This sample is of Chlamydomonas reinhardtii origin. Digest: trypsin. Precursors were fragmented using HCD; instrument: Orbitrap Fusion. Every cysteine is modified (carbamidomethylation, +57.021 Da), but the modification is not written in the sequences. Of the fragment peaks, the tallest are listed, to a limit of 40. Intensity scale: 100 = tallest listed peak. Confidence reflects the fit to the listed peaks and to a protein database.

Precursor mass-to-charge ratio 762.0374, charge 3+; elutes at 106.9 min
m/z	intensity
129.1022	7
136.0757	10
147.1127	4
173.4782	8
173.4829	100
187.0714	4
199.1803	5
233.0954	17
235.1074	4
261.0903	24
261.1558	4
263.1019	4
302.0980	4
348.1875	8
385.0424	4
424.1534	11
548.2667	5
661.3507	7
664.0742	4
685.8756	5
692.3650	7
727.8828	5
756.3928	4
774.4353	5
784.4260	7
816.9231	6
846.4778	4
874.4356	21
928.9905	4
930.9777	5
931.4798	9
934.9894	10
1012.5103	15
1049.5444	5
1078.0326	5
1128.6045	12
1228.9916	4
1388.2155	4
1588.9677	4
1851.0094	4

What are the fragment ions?
m/z 129.10: y1-H2O
m/z 136.08: immonium Y
m/z 147.11: y1
m/z 233.10: a2
m/z 235.11: int. DF-CO
m/z 261.09: b2
m/z 261.16: y3
m/z 263.10: int. DF
m/z 348.19: y4
m/z 424.15: b3
m/z 548.27: y6
m/z 661.35: y7
m/z 685.88: y13 2+
m/z 774.44: y8
m/z 816.92: y15 2+
m/z 874.44: y16 2+
m/z 930.98: y17 2+
m/z 931.48: y17 2+ M+1
m/z 1012.51: y18 2+
m/z 1128.60: y11

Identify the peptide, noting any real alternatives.
MEYIDFDNKPAWLLEASGGK
P(correct): 0.99
Other contenders: none

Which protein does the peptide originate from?
GST N-terminal domain-containing protein (CHLRE_10g456750v5, A8I0K9), residues 41 to 60.

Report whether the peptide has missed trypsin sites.
The peptide contains none.